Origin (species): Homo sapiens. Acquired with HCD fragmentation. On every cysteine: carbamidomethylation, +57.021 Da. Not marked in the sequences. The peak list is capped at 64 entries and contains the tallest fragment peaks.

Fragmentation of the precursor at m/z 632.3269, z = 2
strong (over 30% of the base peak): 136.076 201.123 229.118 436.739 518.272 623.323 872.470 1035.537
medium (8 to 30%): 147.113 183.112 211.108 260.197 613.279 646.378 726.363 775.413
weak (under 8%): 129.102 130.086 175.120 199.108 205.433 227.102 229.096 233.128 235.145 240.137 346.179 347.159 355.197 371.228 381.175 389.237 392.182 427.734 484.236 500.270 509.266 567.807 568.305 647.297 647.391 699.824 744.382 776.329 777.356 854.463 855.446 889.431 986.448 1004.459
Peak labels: 147.113 y1, 260.197 y2, 389.237 y3, 518.272 y4, 646.378 y5, 775.413 y6, 872.470 y7, 436.739 y7^2+, 1035.537 y8, 567.807 y9^2+, 229.118 b2, 392.182 b3, 1004.459 b8, 129.102 y1-18, 130.086 y1-17, 371.228 y3-18, 500.270 y4-18, 854.463 y7-18, 855.446 y7-17, 427.734 y7-18^2+, 509.266 y8-18^2+, 211.108 b2-18, 986.448 b8-18, 201.123 a2, 623.323 prec-18^2+, 199.108 internal PE-28, 227.102 internal PE, 355.197 internal PEK, 484.236 internal PEKE, 613.279 internal PEKEE, 726.363 internal PEKEEL, 136.076 imm(Y), 568.305 y9^2+ M+1
Peptide: EVYPEKEELK, near certain
PTMs: none | Calculated monoisotopic mass: 1262.6394 Da | Precursor error: -0.1 ppm | Protein: Solute carrier family 2, facilitated glucose transporter member 5 (SLC2A5, P22732) | Location: 483-492